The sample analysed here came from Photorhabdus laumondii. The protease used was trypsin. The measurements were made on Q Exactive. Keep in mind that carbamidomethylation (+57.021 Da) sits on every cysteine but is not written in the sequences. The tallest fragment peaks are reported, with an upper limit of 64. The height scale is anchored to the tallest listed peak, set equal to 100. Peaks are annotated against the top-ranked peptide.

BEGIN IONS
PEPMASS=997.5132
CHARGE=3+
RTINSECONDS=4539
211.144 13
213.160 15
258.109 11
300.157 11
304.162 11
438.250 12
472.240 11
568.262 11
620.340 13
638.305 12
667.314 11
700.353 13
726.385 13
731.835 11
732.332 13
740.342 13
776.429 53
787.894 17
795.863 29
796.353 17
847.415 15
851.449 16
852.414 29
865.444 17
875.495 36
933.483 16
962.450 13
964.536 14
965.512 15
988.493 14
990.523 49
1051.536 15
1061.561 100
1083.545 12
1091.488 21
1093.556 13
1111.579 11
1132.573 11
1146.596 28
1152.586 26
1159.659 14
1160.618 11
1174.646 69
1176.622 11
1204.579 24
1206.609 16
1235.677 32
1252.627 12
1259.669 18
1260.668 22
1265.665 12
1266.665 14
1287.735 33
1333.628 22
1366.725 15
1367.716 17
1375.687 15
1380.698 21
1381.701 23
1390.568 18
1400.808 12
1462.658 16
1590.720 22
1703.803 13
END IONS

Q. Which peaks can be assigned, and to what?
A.
620.340: y5
776.429: y7 +GV
875.495: y8 +V
438.250: y8++
990.523: y9 +D
1061.561: y10 +A
1174.646: y11 +I
1287.735: y12 +L
1400.808: y13 +L
472.240: b4
700.353: b6 +DL
847.415: b7 +F
962.450: b8 +D
1091.488: b9 +E
1204.579: b10 +L
1333.628: b11 +E
667.314: b11++
1462.658: b12 +E
731.835: b12++
1590.720: b13 +Q
795.863: b13++
1703.803: b14 +L
852.414: b14++
258.109: int. EQ
300.157: int. IAD
732.332: b12++ iso1
796.353: b13++ iso1

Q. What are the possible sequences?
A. KIDDDLFDELEEQLLIADVGVDTTRK [confident]

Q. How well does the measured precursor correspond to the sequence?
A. The theoretical value, m/z 997.5117, yields a relative error of +1.5 ppm.

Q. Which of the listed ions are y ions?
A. y5, y7, y8, y9, y10, y11, y12 and y13.